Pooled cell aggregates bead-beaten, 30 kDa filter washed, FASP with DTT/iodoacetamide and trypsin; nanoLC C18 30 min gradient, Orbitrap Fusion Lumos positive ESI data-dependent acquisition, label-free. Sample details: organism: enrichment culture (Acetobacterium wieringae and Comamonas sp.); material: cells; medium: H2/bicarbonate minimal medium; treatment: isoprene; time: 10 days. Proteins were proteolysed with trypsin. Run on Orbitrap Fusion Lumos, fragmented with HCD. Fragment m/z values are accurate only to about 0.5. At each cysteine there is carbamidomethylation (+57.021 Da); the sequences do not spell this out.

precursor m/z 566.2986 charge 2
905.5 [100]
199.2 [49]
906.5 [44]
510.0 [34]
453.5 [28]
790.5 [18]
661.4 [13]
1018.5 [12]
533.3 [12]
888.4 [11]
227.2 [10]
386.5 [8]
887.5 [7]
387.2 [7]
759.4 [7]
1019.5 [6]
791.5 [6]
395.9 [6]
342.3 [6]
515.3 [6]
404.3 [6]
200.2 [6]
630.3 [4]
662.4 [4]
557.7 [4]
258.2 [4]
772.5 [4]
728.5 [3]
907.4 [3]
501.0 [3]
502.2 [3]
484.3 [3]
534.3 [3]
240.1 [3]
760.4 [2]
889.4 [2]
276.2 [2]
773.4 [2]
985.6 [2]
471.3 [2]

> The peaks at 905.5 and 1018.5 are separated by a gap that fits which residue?
Between the peaks lies a gap of 113.0, matching leucine or isoleucine (L/I), for which the residue mass is 113.1.

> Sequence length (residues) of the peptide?
Residue count: 9.

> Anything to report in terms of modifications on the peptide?
None.

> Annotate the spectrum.
y2 276.2
y3 404.3
y4 533.3
y5 661.4
y6 790.5
y6²⁺ 395.9
y7 905.5
y7²⁺ 453.5
y8 1018.5
y8²⁺ 510.0
b2 227.2
b3 342.3
b4 471.3
b6 728.5
b8 985.6
y4-H2O 515.3
y6-H2O 772.5
y7-H2O 887.5
y7-NH3 888.4
a2 199.2
y4 13C 534.3
y5 13C 662.4
y6 13C 791.5
y7-NH3 13C 889.4
y7 13C 906.5
y8 13C 1019.5

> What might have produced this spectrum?
LIDEKEQEK
Confidence: 0.99

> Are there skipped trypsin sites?
1, namely after K5.